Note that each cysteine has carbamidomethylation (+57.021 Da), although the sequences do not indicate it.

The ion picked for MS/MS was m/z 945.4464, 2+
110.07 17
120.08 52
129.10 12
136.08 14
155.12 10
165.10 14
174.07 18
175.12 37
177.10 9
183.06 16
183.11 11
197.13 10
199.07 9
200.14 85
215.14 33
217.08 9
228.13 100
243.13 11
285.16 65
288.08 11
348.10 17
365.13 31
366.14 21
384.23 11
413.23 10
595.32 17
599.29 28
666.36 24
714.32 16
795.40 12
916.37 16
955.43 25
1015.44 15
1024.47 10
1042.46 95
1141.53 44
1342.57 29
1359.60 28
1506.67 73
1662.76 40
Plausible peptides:
#1 NIGVFW[Dioxidation]VSCEAGSYIR (confidence 90%)
Molecular formula: C84H124N22O26S | Intensity explained: 70% | Bond coverage: 11 of 15 | Measured neutral mass: 1888.878 Da
Fragment matches:
110.07 17 unknown
120.08 52 immonium F
129.10 12 unknown
136.08 14 immonium Y
155.12 10 unknown
165.10 14 unknown
174.07 18 unknown
175.12 37 y1
177.10 9 unknown
183.06 16 unknown
183.11 11 unknown
197.13 10 unknown
199.07 9 unknown
200.14 85 a2
215.14 33 unknown
217.08 9 unknown
228.13 100 b2
243.13 11 unknown
285.16 65 b3
288.08 11 unknown
348.10 17 unknown
365.13 31 unknown
366.14 21 internal FW[Dioxidation]
384.23 11 b4
413.23 10 unknown
595.32 17 y5
599.29 28 unknown
666.36 24 y6
714.32 16 unknown
795.40 12 y7
916.37 16 unknown
955.43 25 y8
1015.44 15 unknown
1024.47 10 unknown
1042.46 95 y9
1141.53 44 y10
1342.57 29 y11-NH3
1359.60 28 y11
1506.67 73 y12
1662.76 40 y14

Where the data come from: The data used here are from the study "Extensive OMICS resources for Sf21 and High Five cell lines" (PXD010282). Organisms in this study: Spodoptera frugiperda and Trichoplusia ni. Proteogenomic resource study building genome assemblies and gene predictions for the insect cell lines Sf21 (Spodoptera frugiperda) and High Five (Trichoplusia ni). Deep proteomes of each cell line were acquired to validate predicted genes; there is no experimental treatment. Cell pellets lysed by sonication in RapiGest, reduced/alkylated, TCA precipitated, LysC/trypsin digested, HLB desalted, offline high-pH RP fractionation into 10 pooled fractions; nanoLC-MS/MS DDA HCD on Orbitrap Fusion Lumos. The sample: strain: Sf21; material: cells; extract: tryptic peptides, high pH reversed-phase prefractionated; method: MaxQuant Andromeda peak list, HCD FTMS. The enzyme used for digestion was trypsin. Processing: isotope clusters collapsed and converted to charge 1; other peaks left as measured.